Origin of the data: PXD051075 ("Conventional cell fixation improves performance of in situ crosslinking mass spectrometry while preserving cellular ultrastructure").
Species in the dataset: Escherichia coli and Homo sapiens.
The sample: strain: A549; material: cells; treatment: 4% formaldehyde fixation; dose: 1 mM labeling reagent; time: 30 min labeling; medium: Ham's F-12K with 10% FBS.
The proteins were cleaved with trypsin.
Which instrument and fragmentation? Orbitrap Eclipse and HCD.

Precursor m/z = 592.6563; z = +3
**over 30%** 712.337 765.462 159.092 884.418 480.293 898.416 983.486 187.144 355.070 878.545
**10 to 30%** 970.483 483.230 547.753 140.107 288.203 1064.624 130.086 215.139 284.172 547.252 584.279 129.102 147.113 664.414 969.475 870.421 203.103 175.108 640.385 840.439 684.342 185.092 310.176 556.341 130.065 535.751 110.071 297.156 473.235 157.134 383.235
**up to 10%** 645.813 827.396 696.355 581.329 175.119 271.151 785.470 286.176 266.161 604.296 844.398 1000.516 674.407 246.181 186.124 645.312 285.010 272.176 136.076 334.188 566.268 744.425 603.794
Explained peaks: 147.113: y1 +K | 284.172: y2 +H | 480.293: y4 +PV | 664.414: y5 +K[Propionyl] | 765.462: y6 +T | 878.545: y7 +I | 1064.624: y8 +W | 271.151: b2 +RN | 483.230: b4 +PD | 584.279: b5 +T | 712.337: b6 +Q | 898.416: b7 +W | 129.102: y1-H2O | 130.086: y1-NH3 | 266.161: y2-H2O | 566.268: b5-H2O | 684.342: a6 | 870.421: a7 | 187.144: internal-IT-CO | 215.139: internal-IT | 286.176: internal-TK[Propionyl] | 334.188: internal-PVH | 110.071: imm. H | 159.092: imm. W
Interpretation: RNPDTQWITK[Propionyl]PVHK
ID confidence: highly likely
Chemical formula: C80H126N24O22; Monoisotopic mass: 1774.9479 Da; Matched intensity: 54%; Cleavages seen: 10 of 13; Organism: Homo sapiens; Neutral mass: 1774.947 Da